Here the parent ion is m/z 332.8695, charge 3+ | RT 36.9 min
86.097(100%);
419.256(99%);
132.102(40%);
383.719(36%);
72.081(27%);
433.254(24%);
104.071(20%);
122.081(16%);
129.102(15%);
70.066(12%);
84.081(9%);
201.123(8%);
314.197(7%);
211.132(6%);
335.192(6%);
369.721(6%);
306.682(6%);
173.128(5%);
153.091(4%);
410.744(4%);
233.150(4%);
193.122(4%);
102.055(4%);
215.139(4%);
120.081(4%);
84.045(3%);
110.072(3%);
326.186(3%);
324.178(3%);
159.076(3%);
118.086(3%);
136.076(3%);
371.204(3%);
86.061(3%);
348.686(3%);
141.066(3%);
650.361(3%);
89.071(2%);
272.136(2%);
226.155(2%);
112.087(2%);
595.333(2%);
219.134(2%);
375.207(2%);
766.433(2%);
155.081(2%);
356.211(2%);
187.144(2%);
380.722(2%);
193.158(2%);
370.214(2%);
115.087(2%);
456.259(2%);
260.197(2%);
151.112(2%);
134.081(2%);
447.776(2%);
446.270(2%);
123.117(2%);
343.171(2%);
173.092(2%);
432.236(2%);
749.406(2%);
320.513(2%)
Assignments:
y1 132.102
b4 456.259
b5++ 306.682
b7 766.433
b7++ 383.719
b8++ 433.254
b5-NH3 595.333
b7-NH3 749.406
b7-NH3++ 375.207
int(PG) 155.081
imm P 70.066
imm V 72.081
imm E-H2O 84.045
imm L/I 86.097
imm E 102.055
imm R-NH3 112.087
Sequence: REAVRPGVL
Confidence: confident, 98%
Other contenders: none found
Theoretical neutral mass: 995.5876 Da | Matched intensity: 48% | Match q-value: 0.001 | From protein: 2-aminoethanethiol dioxygenase (ADO, Q96SZ5) | Residues: 162-170

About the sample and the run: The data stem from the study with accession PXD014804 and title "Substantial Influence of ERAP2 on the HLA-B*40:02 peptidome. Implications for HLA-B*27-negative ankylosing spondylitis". The sample comes from Homo sapiens. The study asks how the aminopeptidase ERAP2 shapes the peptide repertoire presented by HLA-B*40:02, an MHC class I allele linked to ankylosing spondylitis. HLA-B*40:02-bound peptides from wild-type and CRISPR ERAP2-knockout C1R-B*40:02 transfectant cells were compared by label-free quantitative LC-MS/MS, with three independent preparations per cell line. The sample: strain: HMy2.C1R transfected with HLA-B*40:02; material: B lymphoblastoid cells; extract: HLA class I-bound peptides (W6/32 immunoaffinity, acid elution). No protease step here; the peptides were measured undigested. Instrument: Q Exactive; fragmentation: HCD.